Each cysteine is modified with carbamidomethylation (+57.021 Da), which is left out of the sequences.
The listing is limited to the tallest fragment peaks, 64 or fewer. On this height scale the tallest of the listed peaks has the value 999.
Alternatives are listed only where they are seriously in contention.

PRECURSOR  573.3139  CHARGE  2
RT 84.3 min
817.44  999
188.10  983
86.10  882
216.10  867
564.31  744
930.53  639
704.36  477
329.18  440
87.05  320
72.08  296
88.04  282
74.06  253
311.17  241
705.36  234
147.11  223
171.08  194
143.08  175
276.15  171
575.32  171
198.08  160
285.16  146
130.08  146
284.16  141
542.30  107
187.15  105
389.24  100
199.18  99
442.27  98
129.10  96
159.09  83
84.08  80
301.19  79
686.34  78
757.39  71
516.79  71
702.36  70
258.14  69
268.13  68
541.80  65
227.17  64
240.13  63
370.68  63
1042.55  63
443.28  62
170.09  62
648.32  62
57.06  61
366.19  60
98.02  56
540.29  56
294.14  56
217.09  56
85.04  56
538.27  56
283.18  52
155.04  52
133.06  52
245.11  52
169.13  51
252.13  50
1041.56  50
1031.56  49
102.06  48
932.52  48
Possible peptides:
1. NTLIEWLEK (confident, 99%)
PTMs: none
Elemental formula: C53H84N12O16
Theoretical neutral mass: 1144.6128 Da
Error: +0.4 ppm
Matched intensity: 72%
Bonds covered: 7 of 8
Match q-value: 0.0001
Measured neutral mass: 1144.613 Da
Identified fragments:
817.44  999 y6
188.10  983 a2
86.10  882 imm L/I
216.10  867 b2
564.31  744 prec-H2O(2+)
930.53  639 y7
704.36  477 y5
329.18  440 b3
87.05  320 a1
72.08  296 ?
88.04  282 ?
74.06  253 imm T
311.17  241 b3-H2O
705.36  234 ?
147.11  223 y1
171.08  194 ?
143.08  175 ?
276.15  171 y2
575.32  171 y4
198.08  160 b2-H2O
285.16  146 ?
130.08  146 y1-NH3
284.16  141 ?
542.30  107 int(LIEW)
187.15  105 ?
389.24  100 y3
199.18  99 ?
442.27  98 b4
129.10  96 y1-H2O
159.09  83 imm W
84.08  80 ?
301.19  79 a3
686.34  78 y5-H2O
757.39  71 b6
516.79  71 ?
702.36  70 ?
258.14  69 y2-H2O
268.13  68 ?
541.80  65 ?
227.17  64 ?
240.13  63 ?
370.68  63 ?
1042.55  63 ?
443.28  62 ?
170.09  62 ?
648.32  62 ?
57.06  61 ?
366.19  60 ?
98.02  56 ?
540.29  56 ?
294.14  56 ?
217.09  56 ?
85.04  56 ?
538.27  56 ?
283.18  52 ?
155.04  52 ?
133.06  52 ?
245.11  52 ?
169.13  51 ?
252.13  50 ?
1041.56  50 ?
1031.56  49 ?
102.06  48 imm E
932.52  48 ?

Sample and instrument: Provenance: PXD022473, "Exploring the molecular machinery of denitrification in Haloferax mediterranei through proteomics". The biological material was derived from Haloferax mediterranei ATCC 33500. Experimental condition: strain: R-4 (ATCC 33500); material: membrane fraction (detergent micelles); genotype: wild type; treatment: anaerobic with 50 mM nitrate (denitrifying); time: 6 days anaerobic incubation; medium: 20% salt water with 0.5% yeast extract; extract: Triton X-100 solubilised membrane proteins; method: reversed-phase peptide LC, positive ESI QTOF, Auto MS/MS. The peptides result from digestion with trypsin. The experiment used CID for fragmentation.